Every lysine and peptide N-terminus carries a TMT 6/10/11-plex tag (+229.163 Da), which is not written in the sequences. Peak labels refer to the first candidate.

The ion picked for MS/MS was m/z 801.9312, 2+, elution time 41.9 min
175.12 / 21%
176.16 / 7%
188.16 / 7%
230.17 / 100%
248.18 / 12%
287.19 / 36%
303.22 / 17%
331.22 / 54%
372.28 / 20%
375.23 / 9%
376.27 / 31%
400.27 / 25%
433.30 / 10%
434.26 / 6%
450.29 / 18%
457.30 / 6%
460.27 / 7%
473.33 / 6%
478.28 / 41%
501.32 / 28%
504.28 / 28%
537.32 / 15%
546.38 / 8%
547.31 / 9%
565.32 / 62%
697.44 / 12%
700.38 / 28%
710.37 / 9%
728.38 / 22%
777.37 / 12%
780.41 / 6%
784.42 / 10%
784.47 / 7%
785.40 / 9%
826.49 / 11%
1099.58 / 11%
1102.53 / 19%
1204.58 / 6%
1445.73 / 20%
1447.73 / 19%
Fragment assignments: {"175.12": "y1", "375.23": "y3", "504.28": "y4", "777.37": "y7", "1102.53": "y10", "287.19": "b1", "400.27": "b2", "501.32": "b3", "697.44": "b5", "826.49": "b6", "1099.58": "b9", "372.28": "a2", "473.33": "a3", "230.17": "cleaved tag"}
Sequence: GITPVEGTDETVR
Posterior probability: 99%
PTMs: only the fixed ones | Calculated monoisotopic mass: 1601.8464 Da | Mass error: +0.9 ppm | Explained intensity: 43% | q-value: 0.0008 | Order not shown by the fragments: P4-V5, G7-D9, T11-V12

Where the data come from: organism=Drosophila melanogaster. For digestion, trypsin was used. Mass spectrometer: Orbitrap Fusion. Fragmentation method: HCD.